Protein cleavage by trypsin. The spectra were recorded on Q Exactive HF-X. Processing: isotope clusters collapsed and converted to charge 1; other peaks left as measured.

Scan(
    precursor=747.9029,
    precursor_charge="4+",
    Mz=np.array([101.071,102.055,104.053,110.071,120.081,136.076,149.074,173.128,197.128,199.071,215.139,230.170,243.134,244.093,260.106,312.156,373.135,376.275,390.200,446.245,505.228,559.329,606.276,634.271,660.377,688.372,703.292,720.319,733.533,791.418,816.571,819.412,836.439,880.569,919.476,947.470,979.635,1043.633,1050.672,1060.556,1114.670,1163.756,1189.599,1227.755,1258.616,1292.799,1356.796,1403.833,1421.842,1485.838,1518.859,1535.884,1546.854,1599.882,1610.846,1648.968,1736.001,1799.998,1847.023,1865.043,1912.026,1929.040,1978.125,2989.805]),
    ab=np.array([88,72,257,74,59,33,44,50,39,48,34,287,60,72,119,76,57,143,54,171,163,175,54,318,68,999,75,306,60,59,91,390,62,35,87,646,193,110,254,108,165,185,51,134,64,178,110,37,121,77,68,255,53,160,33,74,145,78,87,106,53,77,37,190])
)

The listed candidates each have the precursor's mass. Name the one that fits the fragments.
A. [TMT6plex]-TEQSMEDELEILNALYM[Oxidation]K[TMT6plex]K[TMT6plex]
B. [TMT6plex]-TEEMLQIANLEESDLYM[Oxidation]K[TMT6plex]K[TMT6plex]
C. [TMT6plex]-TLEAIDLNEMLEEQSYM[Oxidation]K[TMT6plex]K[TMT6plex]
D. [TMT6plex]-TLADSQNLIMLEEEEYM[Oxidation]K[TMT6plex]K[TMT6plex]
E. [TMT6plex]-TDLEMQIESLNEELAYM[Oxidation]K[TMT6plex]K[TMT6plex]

[TMT6plex]-TDLEMQIESLNEELAYM[Oxidation]K[TMT6plex]K[TMT6plex], labeled E. The counts of b and y ions that match are 5 for A, 4 for B, 4 for C, 4 for D and 18 for E.

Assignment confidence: high
Assigned peaks: b4 = 688.372; b6 = 947.470; b5 = 819.412; tag ion = 230.170; imm. M = 104.053; y9-CH4SO = 1535.884; y5-CH4SO = 1050.672; y4-CH4SO = 979.635; y6-CH4SO = 1163.756; y7-CH4SO = 1292.799; b3 = 559.329; b2 = 446.245; y5 = 1114.670; y9 = 1599.882; y11-CH4SO = 1736.001; y1 = 376.275; y6 = 1227.755; y8-CH4SO = 1421.842; internal MQ = 260.106; y7 = 1356.796; y4 = 1043.633; b7 = 1060.556; y12-CH4SO = 1865.043; y3-CH4SO = 816.571; imm. Q = 101.071; a6 = 919.476; y11 = 1799.998; y8 = 1485.838; y12 = 1929.040; y10-CH4SO = 1648.968; imm. E = 102.055; internal NE = 244.093; a4 = 660.377; b9-H2O = 1258.616; y2 = 733.533; internal LE = 243.134; a5 = 791.418; internal NEE = 373.135; y12-NH3 = 1912.026; b8 = 1189.599; y13-CH4SO = 1978.125; y3 = 880.569; internal LE-CO = 215.139; imm. Y = 136.076